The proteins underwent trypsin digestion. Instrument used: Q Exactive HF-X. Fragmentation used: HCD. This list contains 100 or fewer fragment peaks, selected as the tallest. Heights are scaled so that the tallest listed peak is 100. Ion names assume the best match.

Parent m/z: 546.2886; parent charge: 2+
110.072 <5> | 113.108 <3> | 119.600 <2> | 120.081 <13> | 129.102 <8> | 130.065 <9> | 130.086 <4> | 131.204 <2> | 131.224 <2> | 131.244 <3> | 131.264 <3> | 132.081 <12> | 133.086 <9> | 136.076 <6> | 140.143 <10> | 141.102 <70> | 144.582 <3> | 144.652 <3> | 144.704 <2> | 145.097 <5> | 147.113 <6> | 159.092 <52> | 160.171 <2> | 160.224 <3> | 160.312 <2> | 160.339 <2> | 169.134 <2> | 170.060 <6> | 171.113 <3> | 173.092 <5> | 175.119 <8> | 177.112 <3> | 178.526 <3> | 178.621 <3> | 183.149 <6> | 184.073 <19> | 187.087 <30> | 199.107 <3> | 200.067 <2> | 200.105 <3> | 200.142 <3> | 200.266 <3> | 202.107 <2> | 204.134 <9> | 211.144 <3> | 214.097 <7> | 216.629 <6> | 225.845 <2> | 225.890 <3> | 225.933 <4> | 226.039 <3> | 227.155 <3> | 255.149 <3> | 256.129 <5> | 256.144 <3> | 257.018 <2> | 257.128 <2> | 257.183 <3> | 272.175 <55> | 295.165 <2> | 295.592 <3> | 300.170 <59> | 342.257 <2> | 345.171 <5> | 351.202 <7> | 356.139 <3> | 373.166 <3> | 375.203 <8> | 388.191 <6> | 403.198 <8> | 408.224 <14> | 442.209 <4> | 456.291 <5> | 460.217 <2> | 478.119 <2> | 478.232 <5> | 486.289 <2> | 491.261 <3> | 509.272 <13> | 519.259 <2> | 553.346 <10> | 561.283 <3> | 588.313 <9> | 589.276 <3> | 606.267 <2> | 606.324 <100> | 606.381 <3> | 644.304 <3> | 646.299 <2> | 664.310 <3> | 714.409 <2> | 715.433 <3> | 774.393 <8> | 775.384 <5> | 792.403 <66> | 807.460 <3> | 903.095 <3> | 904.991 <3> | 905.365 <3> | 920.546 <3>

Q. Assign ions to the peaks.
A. 120.081 imm. F, 129.102 y1-18, 130.086 y1-17, 147.113 y1, 159.092 imm. W, 171.113 internal PT-28, 199.107 internal PT, 204.134 y2, 256.129 internal PTG, 272.175 a2, 300.170 b2, 345.171 internal WW-28, 351.202 y3, 373.166 internal WW, 388.191 y7-17^2, 403.198 internal PTGF, 408.224 y4, 442.209 internal WPTG, 460.217 internal PTGFG, 491.261 y5-18, 509.272 y5, 588.313 y6-18, 606.324 y6, 774.393 y7-18, 775.384 y7-17, 792.403 y7

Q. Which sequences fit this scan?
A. LWWPTGFGK
Certainty: 99%
Other possibilities: none

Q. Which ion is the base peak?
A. The ion at m/z 606.324 is y6, corresponding to the last 6 residues (PTGFGK), charge 1+.

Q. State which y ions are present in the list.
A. y1, y2, y3, y4, y5, y6 and y7.